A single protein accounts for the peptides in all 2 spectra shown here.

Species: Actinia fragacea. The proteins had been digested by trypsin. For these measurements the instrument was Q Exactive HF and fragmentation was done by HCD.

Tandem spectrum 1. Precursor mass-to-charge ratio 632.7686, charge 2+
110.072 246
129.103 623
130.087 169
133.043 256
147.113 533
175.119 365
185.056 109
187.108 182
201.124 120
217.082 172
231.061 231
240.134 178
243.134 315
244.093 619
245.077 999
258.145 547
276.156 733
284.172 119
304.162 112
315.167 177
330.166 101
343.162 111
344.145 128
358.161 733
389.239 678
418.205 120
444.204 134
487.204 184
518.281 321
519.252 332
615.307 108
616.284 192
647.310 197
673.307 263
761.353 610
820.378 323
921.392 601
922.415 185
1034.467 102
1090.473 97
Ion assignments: {"175.119": "y(1) +R", "304.162": "y(2) +E", "418.205": "y(3) +N", "519.252": "y(4) +T", "647.310": "y(5) +Q", "761.353": "y(6) +N", "921.392": "y(7) +C[+57.0215]", "1034.467": "y(8) +L", "231.061": "b(2) +DD", "344.145": "b(3) +L", "133.043": "C(cam) immonium"}
Likeliest peptide: DDLC[+57.0215]NQTNER
Assignment confidence: firm, 99%

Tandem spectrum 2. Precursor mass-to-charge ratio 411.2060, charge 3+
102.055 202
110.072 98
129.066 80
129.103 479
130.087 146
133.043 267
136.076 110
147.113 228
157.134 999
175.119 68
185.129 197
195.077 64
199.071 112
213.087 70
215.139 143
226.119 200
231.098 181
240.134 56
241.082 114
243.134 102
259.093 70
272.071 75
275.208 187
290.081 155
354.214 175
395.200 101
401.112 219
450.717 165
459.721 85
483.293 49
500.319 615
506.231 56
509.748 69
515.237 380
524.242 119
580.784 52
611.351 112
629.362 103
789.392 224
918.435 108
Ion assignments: {"147.113": "y(1) +K", "275.208": "y(2) +K", "500.319": "y(4) +PQ", "629.362": "y(5) +E", "789.392": "y(6) +C[+57.0215]", "395.200": "y(6) 2+", "918.435": "y(7) +E", "459.721": "y(7) 2+", "524.242": "y(8) 2+ +E", "580.784": "y(9) 2+ +L", "185.129": "b(2) +AL", "129.103": "y(1)-H2O", "130.087": "y(1)-NH3", "483.293": "y(4)-NH3", "611.351": "y(5)-H2O", "450.717": "y(7)-H2O 2+", "515.237": "y(8)-H2O 2+", "157.134": "a(2)", "215.139": "LE-CO internal", "226.119": "PQ internal", "231.098": "EE-CO internal", "241.082": "EE-H2O internal", "243.134": "LE internal", "259.093": "EE internal", "272.071": "EC[+57.0215]-H2O internal", "290.081": "EC[+57.0215] internal", "354.214": "PQK internal", "102.055": "E immonium", "133.043": "C(cam) immonium"}
Likeliest peptide: ALEEC[+57.0215]EPQKK
Assignment confidence: firm, 99%

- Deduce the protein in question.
  Nesprin-1-like (LOC116308019, A0A6P8J3K3, Actinia tenebrosa).